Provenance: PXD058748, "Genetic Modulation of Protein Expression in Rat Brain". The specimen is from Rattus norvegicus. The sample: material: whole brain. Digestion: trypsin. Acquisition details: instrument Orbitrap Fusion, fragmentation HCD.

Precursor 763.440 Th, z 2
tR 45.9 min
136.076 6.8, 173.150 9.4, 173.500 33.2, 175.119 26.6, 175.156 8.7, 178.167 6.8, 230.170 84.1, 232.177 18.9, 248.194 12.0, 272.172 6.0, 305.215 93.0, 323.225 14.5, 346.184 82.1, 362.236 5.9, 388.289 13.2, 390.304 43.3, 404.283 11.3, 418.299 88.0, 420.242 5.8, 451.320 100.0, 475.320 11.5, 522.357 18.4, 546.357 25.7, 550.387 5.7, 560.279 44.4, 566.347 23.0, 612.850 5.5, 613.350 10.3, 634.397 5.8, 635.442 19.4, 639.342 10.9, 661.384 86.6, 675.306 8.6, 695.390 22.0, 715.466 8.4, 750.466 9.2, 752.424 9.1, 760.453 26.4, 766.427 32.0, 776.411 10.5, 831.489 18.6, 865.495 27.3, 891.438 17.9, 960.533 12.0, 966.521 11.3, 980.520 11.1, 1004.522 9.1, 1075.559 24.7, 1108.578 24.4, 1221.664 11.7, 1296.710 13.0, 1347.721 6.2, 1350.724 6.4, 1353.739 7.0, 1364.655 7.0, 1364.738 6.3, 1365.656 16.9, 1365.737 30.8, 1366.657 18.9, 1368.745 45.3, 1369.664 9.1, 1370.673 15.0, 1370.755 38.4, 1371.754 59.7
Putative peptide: (+304.21)-LQDVAEDK(+304.21)
Conf.: 0.99
Mods: a TMTpro tag on the N-terminus and a TMTpro tag on K8 | Molecular formula: C54[13C]14H114N12[15N]4O22 | Calculated mass: 1524.8645 Da | Explained intensity: 44% | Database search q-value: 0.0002 | Protein match: Na(+)/dicarboxylate cotransporter 3 (Slc13a3, Q9Z0Z5) | Species: Rattus norvegicus
What each peak is:
136.076 6.8 [unassigned], 173.150 9.4 [unassigned], 173.500 33.2 [unassigned], 175.119 26.6 [unassigned], 175.156 8.7 [unassigned], 178.167 6.8 [unassigned], 230.170 84.1 [unassigned], 232.177 18.9 [unassigned], 248.194 12.0 [unassigned], 272.172 6.0 [unassigned], 305.215 93.0 [cleaved tag], 323.225 14.5 [unassigned], 346.184 82.1 [unassigned], 362.236 5.9 [unassigned], 388.289 13.2 [unassigned], 390.304 43.3 [a1], 404.283 11.3 [unassigned], 418.299 88.0 [b1], 420.242 5.8 [unassigned], 451.320 100.0 [y1], 475.320 11.5 [unassigned], 522.357 18.4 [unassigned], 546.357 25.7 [b2], 550.387 5.7 [unassigned], 560.279 44.4 [unassigned], 566.347 23.0 [y2], 612.850 5.5 [unassigned], 613.350 10.3 [unassigned], 634.397 5.8 [unassigned], 635.442 19.4 [unassigned], 639.342 10.9 [unassigned], 661.384 86.6 [b3], 675.306 8.6 [unassigned], 695.390 22.0 [y3], 715.466 8.4 [unassigned], 750.466 9.2 [unassigned], 752.424 9.1 [unassigned], 760.453 26.4 [b4], 766.427 32.0 [y4], 776.411 10.5 [unassigned], 831.489 18.6 [b5], 865.495 27.3 [y5], 891.438 17.9 [unassigned], 960.533 12.0 [b6], 966.521 11.3 [unassigned], 980.520 11.1 [y6], 1004.522 9.1 [unassigned], 1075.559 24.7 [b7], 1108.578 24.4 [y7], 1221.664 11.7 [unassigned], 1296.710 13.0 [unassigned], 1347.721 6.2 [unassigned], 1350.724 6.4 [unassigned], 1353.739 7.0 [unassigned], 1364.655 7.0 [unassigned], 1364.738 6.3 [unassigned], 1365.656 16.9 [unassigned], 1365.737 30.8 [unassigned], 1366.657 18.9 [unassigned], 1368.745 45.3 [unassigned], 1369.664 9.1 [unassigned], 1370.673 15.0 [unassigned], 1370.755 38.4 [unassigned], 1371.754 59.7 [unassigned]
Likely also present: (+304.21)-GNYLVDVDGNR (2+), giving y1 175.12, y3 346.18, y5 560.28, b3 639.34, y6 675.31, b4 752.42, b6 966.52